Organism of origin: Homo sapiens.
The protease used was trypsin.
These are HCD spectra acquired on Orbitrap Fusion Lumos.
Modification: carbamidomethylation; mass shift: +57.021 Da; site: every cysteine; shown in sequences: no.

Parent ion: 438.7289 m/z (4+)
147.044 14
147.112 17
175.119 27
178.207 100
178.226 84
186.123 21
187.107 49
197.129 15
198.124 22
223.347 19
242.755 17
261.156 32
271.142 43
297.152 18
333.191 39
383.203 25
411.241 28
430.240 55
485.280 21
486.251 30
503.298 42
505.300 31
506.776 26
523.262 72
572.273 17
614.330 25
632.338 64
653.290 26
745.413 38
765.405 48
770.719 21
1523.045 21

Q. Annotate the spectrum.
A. 147.112 -> y1 +K, 261.156 -> y2 +N, 503.298 -> y3 +K[GG], 632.338 -> y4 +E, 745.413 -> y5 +I, 186.123 -> b2 +GK, 333.191 -> b3 +F, 485.280 -> y3-H2O, 614.330 -> y4-H2O

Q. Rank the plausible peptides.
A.
#1 GKFNTSDVSAIEK[GG]NK	99%

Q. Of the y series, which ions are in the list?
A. y1, y2, y3, y4 and y5.

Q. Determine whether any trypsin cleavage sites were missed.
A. The count is 1, after K2.

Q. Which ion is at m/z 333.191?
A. The peak at m/z 333.191 belongs to b3, i.e. the first 3 residues (GKF), charge 1+.

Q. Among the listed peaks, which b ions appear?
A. b2 and b3.